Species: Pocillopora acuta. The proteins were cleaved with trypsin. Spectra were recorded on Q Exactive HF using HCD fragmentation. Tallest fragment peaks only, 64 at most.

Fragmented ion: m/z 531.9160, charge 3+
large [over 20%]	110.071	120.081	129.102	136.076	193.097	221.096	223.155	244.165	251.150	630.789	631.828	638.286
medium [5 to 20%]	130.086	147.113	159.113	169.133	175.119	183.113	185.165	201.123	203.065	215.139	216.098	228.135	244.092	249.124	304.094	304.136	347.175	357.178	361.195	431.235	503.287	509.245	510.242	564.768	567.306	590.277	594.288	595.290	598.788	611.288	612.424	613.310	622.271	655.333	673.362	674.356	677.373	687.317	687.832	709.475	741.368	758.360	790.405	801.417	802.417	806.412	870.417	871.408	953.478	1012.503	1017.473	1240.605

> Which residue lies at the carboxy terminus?
K = lysine.

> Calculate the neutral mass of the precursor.
By the relation M = (m/z − 1.00728) × 3, M is 1592.726 Da.

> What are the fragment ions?
147.113 -> y(1) | 613.310 -> y(4) | 741.368 -> y(5) | 870.417 -> y(6) | 1017.473 -> y(7) | 509.245 -> y(7)++ | 630.789 -> y(9)++ | 687.317 -> y(10)++ | 221.096 -> b(2) | 129.102 -> y(1)-H2O | 130.086 -> y(1)-NH3 | 677.373 -> y(5)-CH4SO | 806.412 -> y(6)-CH4SO | 953.478 -> y(7)-CH4SO | 564.768 -> y(8)-H2O++ | 598.788 -> y(9)-CH4SO++ | 622.271 -> y(9)-NH3++ | 655.333 -> y(10)-CH4SO++ | 193.097 -> a(2) | 357.178 -> int(LNE) | 120.081 -> F immonium | 136.076 -> Y immonium

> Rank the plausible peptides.
GYLNEFEQM[Oxidation]YRK
Confidence: very high, 99%

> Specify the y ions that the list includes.
y1, y4, y5, y6, y7, y9 and y10.